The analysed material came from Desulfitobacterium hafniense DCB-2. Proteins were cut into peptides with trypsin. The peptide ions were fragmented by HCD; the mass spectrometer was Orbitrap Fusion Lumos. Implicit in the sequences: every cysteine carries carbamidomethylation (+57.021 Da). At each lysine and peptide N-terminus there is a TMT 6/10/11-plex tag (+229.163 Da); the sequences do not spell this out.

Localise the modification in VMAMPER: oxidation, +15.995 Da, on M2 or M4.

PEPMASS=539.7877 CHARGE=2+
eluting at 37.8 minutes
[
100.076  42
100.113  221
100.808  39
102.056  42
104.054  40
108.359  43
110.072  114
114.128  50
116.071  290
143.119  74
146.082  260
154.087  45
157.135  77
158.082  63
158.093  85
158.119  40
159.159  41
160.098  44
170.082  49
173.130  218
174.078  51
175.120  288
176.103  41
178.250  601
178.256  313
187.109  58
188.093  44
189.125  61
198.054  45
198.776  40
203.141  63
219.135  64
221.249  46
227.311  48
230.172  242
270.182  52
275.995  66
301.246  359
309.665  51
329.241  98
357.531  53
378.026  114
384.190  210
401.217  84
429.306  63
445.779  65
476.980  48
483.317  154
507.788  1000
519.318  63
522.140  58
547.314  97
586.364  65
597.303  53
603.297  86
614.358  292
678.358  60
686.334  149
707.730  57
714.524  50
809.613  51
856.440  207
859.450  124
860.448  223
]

Putting the modification on M2 matches b3 at 547.314 and y5 at 603.297; putting it on M4 does not. M2 is the modified position, so the peptide reads VM(+15.99)AMPER.

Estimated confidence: 98%
Assigned peaks:
- precursor-CH4SO++, 507.788
- a1, 301.246
- b4-CH4SO, 614.358
- y1, 175.120
- whole tag, 230.172
- y3-NH3, 384.190
- b3-CH4SO, 483.317
- y6-CH4SO, 686.334
- b1, 329.241
- b3, 547.314
- y5, 603.297
- y1-NH3, 158.093
- y3, 401.217
- a3, 519.318
- b4, 678.358
- E immonium, 102.056
- M immonium, 104.054